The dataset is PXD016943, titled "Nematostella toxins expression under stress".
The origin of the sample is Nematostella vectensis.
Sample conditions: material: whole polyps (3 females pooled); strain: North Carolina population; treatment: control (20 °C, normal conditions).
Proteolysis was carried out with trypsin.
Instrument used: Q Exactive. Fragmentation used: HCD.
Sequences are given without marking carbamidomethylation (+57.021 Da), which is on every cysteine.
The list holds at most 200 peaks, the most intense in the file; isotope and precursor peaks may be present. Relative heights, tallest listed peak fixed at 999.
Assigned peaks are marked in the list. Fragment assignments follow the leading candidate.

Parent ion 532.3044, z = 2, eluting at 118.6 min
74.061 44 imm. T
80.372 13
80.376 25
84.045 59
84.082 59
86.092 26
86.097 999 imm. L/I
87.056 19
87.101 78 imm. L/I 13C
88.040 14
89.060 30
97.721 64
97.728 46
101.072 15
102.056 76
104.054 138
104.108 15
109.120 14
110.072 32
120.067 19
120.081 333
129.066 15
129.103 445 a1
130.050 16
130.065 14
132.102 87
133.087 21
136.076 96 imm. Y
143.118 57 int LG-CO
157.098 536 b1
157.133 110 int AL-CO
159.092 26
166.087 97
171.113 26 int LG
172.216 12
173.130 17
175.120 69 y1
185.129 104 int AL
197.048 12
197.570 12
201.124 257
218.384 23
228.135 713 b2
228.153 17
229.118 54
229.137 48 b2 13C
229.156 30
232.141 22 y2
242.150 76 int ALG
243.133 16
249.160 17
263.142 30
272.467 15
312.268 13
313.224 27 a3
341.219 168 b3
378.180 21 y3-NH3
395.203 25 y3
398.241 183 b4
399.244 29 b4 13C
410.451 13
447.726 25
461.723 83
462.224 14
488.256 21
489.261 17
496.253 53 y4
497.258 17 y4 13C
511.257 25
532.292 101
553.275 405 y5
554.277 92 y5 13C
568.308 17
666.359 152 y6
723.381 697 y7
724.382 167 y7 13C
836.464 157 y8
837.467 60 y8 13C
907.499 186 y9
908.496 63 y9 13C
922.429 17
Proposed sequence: (carb)-IALGLGTYGR 90%
Chemical formula: C47H78N14O14
Theoretical neutral mass: 1062.5822 Da
Error: +11.3 ppm
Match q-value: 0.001
Stretches of unproven order: none